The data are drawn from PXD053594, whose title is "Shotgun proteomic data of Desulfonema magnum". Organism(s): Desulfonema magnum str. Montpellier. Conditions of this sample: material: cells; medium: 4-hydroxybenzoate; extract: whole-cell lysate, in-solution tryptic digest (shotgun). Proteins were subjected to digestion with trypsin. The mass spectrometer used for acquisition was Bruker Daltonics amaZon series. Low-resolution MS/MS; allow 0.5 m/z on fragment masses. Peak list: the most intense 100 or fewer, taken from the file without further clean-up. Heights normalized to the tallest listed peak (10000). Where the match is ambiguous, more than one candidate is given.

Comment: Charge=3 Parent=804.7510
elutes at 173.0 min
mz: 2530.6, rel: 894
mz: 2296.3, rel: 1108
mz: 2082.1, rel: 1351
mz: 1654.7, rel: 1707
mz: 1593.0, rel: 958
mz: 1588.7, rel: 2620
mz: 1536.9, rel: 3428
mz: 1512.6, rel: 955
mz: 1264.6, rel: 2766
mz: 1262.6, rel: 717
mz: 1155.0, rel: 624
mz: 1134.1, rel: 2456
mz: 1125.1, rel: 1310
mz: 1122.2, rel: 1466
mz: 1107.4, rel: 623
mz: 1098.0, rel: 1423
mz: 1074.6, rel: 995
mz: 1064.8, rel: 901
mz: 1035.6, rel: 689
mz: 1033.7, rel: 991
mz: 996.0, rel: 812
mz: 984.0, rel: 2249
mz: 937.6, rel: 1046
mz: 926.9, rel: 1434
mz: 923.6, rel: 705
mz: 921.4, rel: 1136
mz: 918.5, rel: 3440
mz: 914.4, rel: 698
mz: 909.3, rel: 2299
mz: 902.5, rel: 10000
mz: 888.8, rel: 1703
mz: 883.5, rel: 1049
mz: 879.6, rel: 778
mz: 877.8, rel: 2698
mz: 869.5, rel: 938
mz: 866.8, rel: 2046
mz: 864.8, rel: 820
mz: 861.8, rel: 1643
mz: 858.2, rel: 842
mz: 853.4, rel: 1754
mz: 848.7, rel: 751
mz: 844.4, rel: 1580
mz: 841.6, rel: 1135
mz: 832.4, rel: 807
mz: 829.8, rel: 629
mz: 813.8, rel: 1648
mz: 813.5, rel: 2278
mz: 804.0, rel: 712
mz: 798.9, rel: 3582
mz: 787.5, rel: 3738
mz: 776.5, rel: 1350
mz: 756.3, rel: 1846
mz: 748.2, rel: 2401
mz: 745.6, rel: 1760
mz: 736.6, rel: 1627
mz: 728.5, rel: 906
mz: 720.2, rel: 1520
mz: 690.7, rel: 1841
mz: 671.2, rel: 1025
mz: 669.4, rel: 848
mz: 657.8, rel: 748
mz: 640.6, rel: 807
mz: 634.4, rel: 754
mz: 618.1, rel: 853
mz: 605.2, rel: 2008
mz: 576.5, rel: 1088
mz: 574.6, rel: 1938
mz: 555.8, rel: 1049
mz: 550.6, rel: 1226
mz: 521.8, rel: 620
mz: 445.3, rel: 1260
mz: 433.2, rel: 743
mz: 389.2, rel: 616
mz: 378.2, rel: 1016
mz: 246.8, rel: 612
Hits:
- AVIPVHLFGQMADMDPIMDIAK [99%]
Modified residues: none; Chemical formula: C108H174N26O30S3; Backbone bonds with an ion: 11 of 21; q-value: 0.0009; Organism: Desulfonema magnum; Precursor neutral mass: 2411.231 Da; Order taken from the database: A1-V2, I3-F8, G9-A12, A21-K22
Fragment ions: 690.7 = b(13)²⁺ or y(6); 748.2 = y(20)³⁺; 756.3 = b(14)²⁺; 787.5 = y(7); 798.9 = precursor-H2O³⁺; 813.5 = b(15)²⁺; 853.4 = b(16)-H2O²⁺ or b(16)-NH3²⁺; 861.8 = b(16)²⁺; 877.8 = b(8); 902.5 = y(8); 918.5 = b(17)²⁺; 984.0 = b(18)²⁺; 1033.7 = y(9); 1098.0 = b(20)²⁺; 1264.6 = b(12); 2082.1 = b(19)